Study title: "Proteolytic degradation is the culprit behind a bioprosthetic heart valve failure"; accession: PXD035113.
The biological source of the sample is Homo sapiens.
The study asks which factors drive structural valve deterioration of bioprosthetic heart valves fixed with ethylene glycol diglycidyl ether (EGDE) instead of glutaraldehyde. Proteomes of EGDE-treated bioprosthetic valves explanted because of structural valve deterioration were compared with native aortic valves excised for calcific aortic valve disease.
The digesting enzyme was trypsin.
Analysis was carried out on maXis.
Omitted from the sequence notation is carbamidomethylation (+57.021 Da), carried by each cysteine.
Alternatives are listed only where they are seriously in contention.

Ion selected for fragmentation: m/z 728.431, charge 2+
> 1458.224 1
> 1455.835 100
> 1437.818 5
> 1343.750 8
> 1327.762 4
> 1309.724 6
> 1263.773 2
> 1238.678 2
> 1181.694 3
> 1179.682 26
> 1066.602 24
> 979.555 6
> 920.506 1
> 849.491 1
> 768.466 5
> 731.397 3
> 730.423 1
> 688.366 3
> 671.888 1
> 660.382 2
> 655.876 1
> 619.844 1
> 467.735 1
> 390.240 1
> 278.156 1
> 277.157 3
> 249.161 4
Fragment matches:
249.161 → a2
277.157 → b2
390.240 → b3
671.888 → y11++
1066.602 → b9
1179.682 → y10
1309.724 → b11
1455.835 → precursor
Sequence: LYLLLLSYSDKK
Match probability: 45%
Lower-ranked matches: none close